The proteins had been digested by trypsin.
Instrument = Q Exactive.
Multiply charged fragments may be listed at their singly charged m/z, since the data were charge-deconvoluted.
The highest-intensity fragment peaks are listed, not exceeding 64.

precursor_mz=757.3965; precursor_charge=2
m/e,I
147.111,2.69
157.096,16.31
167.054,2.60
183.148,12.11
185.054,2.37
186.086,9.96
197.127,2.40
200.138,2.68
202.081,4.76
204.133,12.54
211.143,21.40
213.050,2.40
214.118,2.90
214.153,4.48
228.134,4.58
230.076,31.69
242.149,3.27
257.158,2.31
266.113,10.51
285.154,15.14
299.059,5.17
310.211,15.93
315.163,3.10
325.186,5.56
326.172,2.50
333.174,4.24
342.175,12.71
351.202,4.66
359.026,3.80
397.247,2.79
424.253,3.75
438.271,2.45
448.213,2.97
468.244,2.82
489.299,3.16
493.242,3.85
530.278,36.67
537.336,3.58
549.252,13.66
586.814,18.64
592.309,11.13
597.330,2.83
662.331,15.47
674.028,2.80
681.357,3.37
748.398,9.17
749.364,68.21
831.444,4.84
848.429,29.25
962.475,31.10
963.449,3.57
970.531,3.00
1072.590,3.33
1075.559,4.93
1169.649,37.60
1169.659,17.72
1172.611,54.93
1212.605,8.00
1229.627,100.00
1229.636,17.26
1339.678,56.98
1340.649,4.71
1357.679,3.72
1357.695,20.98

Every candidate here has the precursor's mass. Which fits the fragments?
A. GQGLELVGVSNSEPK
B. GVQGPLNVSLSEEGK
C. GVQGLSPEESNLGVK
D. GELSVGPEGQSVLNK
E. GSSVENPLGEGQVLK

The answer is GVQGPLNVSLSEEGK, option B. Matched fragment ions of the b and y series: 2 for A, 16 for B, 9 for C, 1 for D and 2 for E.

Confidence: 99%
Labelled peaks: 147.11 (y1+); 157.10 (b2+); 183.15 (int PL-CO); 186.09 (int QG); 200.14 (int VQ-CO); 204.13 (y2+); 211.14 (int PL); 214.12 (int NV); 228.13 (int VQ); 257.16 (a3+); 285.15 (b3+); 315.16 (y3-H2O+); 325.19 (int PLN); 333.17 (y3+); 342.18 (b4+); 424.25 (int PLNV); 549.25 (y5+); 586.81 (y11++); 662.33 (y6+); 748.40 (p-H2O++); 749.36 (y7+); 848.43 (y8+); 962.48 (y9+); 1075.56 (y10+); 1172.61 (y11+); 1212.61 (y12-NH3+); 1229.64 (y12+); 1339.68 (y13-H2O+); 1340.65 (y13-NH3+); 1357.70 (y13+)